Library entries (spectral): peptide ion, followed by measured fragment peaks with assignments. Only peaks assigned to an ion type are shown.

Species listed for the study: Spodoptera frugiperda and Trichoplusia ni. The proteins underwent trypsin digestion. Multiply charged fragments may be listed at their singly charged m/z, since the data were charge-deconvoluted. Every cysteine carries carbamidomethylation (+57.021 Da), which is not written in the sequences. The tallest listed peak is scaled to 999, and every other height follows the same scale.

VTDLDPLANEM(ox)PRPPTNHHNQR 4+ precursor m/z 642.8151
110.072 : 356 Imm-H
173.129 : 353 a2
175.119 : 307 y1
183.114 : 139 b2-H2O
201.124 : 513 b2
282.181 : 131 internal-PLA
298.140 : 251 b3-H2O
316.150 : 249 b3
326.171 : 253 internal-LDP
344.144 : 82 internal-DLD
397.210 : 108 internal-DPLA
445.192 : 92 internal-TDLD
530.240 : 154 internal-EM(ox)PR
815.389 : 72 y13²⁺
1353.691 : 393 y11
1436.727 : 200 y12-CH4SO
1500.727 : 181 y12
1565.776 : 109 b14
1679.812 : 432 y14-CH4SO
1743.809 : 386 y14
1750.848 : 999 y15-CH4SO
1797.820 : 157 y15-NH3
1814.845 : 934 y15
1863.936 : 351 y16-CH4SO
1927.927 : 297 y16
1960.985 : 607 y17-CH4SO
2007.952 : 104 y17-NH3
2024.985 : 487 y17
Confidence: 99%

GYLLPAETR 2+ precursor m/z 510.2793
136.076 : 265 Imm-Y
141.102 : 49 internal-PA-CO
158.092 : 61 y1-NH3
169.097 : 82 internal-PA
175.119 : 236 y1
193.097 : 411 a2
203.102 : 63 internal-ET-CO
213.087 : 46 internal-ET-H2O
221.092 : 497 b2
231.097 : 39 internal-ET
276.167 : 261 y2
298.140 : 55 internal-PAE
334.176 : 241 b3
476.247 : 63 y4
556.272 : 61 y5-NH3
573.299 : 999 y5
686.383 : 172 y6
799.468 : 106 y7
Confidence: 99%

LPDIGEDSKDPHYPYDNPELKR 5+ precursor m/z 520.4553
110.072 : 688 Imm-H
136.076 : 974 Imm-Y
175.119 : 596 y1
183.149 : 477 a2
211.144 : 202 b2
326.171 : 205 b3
331.162 : 117 internal-DSK
376.151 : 145 internal-PYD
416.298 : 282 y3
545.343 : 152 y4
642.394 : 999 y5
756.439 : 247 y6
773.323 : 132 internal-PHYPYD
871.464 : 201 y7
1034.529 : 216 y8
1131.580 : 902 y9
1294.643 : 276 y10
1528.756 : 341 y12
Confidence: 99%

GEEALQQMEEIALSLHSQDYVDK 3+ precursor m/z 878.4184
129.102 : 148 y1-H2O
130.086 : 103 y1-NH3
147.113 : 214 y1
157.134 : 104 internal-AL-CO
159.077 : 435 a2
185.129 : 91 internal-AL
187.071 : 999 b2
201.087 : 223 internal-EA
214.155 : 107 internal-LQ-CO
231.098 : 81 internal-EE-CO
241.082 : 82 internal-EE-H2O
242.150 : 242 internal-LQ
257.125 : 122 internal-QQ
259.092 : 185 internal-EE
261.090 : 149 internal-ME
262.140 : 342 y2
298.104 : 74 b3-H2O
316.114 : 477 b3
330.127 : 84 internal-EEA
361.207 : 114 y3
369.142 : 94 b4-H2O
387.152 : 347 b4
390.133 : 165 internal-MEE
472.241 : 89 a5
500.238 : 105 b5
524.272 : 160 y4
854.390 : 283 y7
991.448 : 300 y8
1104.534 : 151 y9
1191.565 : 349 y10
1304.649 : 248 y11
1375.688 : 373 y12
1488.768 : 158 y13
1617.810 : 108 y14
Confidence: 99%

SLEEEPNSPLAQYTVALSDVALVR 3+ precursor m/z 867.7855
136.076 : 336 Imm-Y
173.129 : 478 a2
175.119 : 353 y1
183.149 : 70 internal-PL-CO
200.103 : 86 internal-AQ
201.123 : 407 b2
211.144 : 69 internal-PL
212.103 : 107 internal-PN
241.082 : 146 internal-EE-H2O
243.133 : 61 internal-LE
259.093 : 250 internal-EE
272.163 : 54 internal-TVA
274.187 : 104 y2
282.181 : 63 internal-PLA
286.141 : 40 internal-DVA
299.135 : 194 internal-PNS
312.155 : 70 b3-H2O
330.166 : 187 b3
370.125 : 68 internal-EEE-H2O
373.172 : 55 internal-SDVA
387.271 : 138 y3
388.135 : 162 internal-EEE
410.241 : 93 internal-PLAQ
441.198 : 74 b4-H2O
458.310 : 153 y4
459.209 : 177 b4
509.272 : 81 internal-PNSPL
557.377 : 466 y5
560.255 : 61 a5
570.240 : 64 b5-H2O
580.310 : 117 internal-PNSPLA
588.251 : 171 b5
672.404 : 270 y6
759.436 : 791 y7
872.522 : 649 y8
886.371 : 64 b8
943.558 : 999 y9
1042.627 : 379 y10
1096.514 : 65 b10
1143.672 : 377 y11
1295.615 : 69 b12
1306.739 : 242 y12
1434.792 : 72 y13
1505.824 : 66 y14
Confidence: 99%

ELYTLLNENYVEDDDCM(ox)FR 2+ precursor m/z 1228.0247
136.076 : 999 Imm-Y
175.119 : 217 y1
215.139 : 719 a2
225.123 : 121 b2-H2O
237.123 : 167 internal-YT-CO
243.134 : 722 b2
244.093 : 138 internal-NE
247.108 : 427 internal-YT-H2O
265.118 : 325 internal-YT
322.187 : 139 y2
357.177 : 88 internal-LNE
378.202 : 275 a3
388.187 : 249 b3-H2O
406.197 : 213 b3
489.235 : 812 b4-H2O
507.245 : 308 b4
565.256 : 553 y4-CH4SO
592.335 : 115 a5
602.319 : 382 b5-H2O
620.332 : 143 b5
629.253 : 299 y4
680.282 : 384 y5-CH4SO
744.279 : 261 y5
795.307 : 418 y6-CH4SO
859.304 : 238 y6
910.334 : 311 y7-CH4SO
974.333 : 241 y7
1039.377 : 549 y8-CH4SO
1085.367 : 106 y8-H2O
1103.376 : 470 y8
1138.446 : 521 y9-CH4SO
1202.444 : 383 y9
1301.507 : 375 y10-CH4SO
1365.509 : 191 y10
1415.549 : 504 y11-CH4SO
1479.551 : 221 y11
1544.595 : 268 y12-CH4SO
1608.597 : 90 y12
1658.637 : 708 y13-CH4SO
1722.633 : 232 y13
1771.719 : 384 y14-CH4SO
1884.800 : 88 y15-CH4SO
Confidence: 99%